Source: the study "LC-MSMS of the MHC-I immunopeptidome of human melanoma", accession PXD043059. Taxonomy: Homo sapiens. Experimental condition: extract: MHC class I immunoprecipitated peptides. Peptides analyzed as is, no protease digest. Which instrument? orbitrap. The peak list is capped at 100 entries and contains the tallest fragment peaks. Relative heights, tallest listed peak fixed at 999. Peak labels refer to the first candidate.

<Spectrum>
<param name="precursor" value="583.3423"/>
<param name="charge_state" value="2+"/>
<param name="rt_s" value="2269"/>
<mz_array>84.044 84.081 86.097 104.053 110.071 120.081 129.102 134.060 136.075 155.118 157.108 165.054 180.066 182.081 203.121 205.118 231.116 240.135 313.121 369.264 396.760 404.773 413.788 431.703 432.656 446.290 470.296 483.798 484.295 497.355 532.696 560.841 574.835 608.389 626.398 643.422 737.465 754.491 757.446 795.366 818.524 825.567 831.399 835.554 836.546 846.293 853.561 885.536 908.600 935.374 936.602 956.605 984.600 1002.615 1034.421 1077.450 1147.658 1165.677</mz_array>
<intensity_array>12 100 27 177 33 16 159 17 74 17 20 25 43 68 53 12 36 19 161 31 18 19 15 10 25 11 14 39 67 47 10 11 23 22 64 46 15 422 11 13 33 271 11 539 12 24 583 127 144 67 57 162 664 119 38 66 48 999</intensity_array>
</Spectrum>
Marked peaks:
84.044,imm. E-H2O
84.081,imm. K-NH3
86.097,imm. L/I
104.053,imm. M
136.075,imm. Y
182.081,y(1)+
203.121,int(VM-CO)
231.116,int(VM)
313.121,y(2)+
369.264,b(3)+
470.296,int(LVKE)
483.798,b(8)-H2O++
484.295,b(8)-NH3++
497.355,b(4)+
608.389,b(5)-H2O+
626.398,b(5)+
737.465,b(6)-NH3+
754.491,b(6)+
825.567,a(7)+
835.554,b(7)-H2O+
853.561,b(7)+
956.605,a(8)+
984.600,b(8)+
1165.677,prec+
Top candidate: RLVKEKVMY
Probability: 99%
Mods: none | Elemental formula: C53H92N14O13S | Calculated mass: 1164.6689 Da | Precursor mass error: +1.0 ppm | Matched intensity: 78% | Bond coverage: 6 of 8 | Order taken from the database: R1-V3